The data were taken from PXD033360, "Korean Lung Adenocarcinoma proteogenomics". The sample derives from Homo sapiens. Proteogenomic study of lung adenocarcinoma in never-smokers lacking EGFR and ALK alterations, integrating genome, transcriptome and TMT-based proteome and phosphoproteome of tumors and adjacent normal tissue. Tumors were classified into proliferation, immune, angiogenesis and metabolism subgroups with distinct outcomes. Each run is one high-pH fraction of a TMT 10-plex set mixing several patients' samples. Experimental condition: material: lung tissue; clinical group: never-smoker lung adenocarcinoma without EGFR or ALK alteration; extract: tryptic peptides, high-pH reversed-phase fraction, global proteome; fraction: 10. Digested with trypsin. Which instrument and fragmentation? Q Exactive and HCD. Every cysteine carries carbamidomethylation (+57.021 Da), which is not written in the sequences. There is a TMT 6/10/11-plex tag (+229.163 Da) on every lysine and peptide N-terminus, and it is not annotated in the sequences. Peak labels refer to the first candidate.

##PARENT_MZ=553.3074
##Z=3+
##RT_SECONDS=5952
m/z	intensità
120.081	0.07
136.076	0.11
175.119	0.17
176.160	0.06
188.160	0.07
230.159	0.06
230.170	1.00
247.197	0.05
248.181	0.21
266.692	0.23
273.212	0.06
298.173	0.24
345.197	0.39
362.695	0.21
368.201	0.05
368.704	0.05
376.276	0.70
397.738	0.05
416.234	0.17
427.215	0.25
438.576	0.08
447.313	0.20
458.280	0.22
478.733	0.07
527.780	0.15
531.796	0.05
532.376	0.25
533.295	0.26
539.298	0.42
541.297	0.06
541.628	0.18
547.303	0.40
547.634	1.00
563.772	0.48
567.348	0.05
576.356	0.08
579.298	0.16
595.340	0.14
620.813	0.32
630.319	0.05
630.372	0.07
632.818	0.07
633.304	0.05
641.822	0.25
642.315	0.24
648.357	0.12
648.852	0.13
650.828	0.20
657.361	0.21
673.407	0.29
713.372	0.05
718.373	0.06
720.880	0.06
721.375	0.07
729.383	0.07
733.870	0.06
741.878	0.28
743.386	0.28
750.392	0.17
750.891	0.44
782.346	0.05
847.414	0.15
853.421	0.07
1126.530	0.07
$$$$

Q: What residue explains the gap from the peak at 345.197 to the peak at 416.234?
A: The spacing of 71.037 matches alanine (A), whose residue mass is 71.037.

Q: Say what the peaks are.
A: imm F (120.081), imm Y (136.076), cleaved tag (230.170), y2(2+) (266.692), b1 (345.197), b4(2+) (368.201), y1 (376.276), y4(2+) (397.738), b2 (416.234), y8(3+) (438.576), y6-NH3(2+) (531.796), y2 (532.376), prec-H2O(3+) (547.303), prec-NH3(3+) (547.634), b7(2+) (563.772), b3 (579.298), y3-NH3 (630.372), b8-H2O(2+) (632.818), b8-NH3(2+) (633.304), b8(2+) (641.822), y8-H2O(2+) (648.357), y8-NH3(2+) (648.852), y8(2+) (657.361), b4-NH3 (718.373), b5-NH3 (847.414), b7 (1126.530)

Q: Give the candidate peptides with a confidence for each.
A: DAYREFDRK
Estimated confidence: secure, 99%